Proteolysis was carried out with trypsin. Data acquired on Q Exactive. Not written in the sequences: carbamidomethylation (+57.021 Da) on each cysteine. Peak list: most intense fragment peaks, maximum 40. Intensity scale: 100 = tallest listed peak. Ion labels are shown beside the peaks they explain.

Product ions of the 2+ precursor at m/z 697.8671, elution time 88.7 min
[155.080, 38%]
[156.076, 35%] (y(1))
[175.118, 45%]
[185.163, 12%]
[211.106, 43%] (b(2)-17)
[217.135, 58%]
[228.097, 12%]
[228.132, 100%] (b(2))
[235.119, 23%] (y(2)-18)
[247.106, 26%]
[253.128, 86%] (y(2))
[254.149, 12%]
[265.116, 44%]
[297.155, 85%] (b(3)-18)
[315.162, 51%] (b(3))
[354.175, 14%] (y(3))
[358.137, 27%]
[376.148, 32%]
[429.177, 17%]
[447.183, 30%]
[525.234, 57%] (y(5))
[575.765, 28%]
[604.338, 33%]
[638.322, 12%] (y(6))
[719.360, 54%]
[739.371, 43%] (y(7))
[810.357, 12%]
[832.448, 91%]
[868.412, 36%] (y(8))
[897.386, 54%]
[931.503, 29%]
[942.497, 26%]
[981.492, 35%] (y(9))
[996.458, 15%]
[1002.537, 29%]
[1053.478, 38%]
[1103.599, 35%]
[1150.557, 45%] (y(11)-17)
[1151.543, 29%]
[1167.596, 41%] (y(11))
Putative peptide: VQSVLETIGNTPH
Est. probability: 99%
Formula: C60H99N17O21; Calculated mass: 1393.7201 Da; Mass error: -0.4 ppm; Residues whose order the peaks leave open: V1-Q2, G9-N10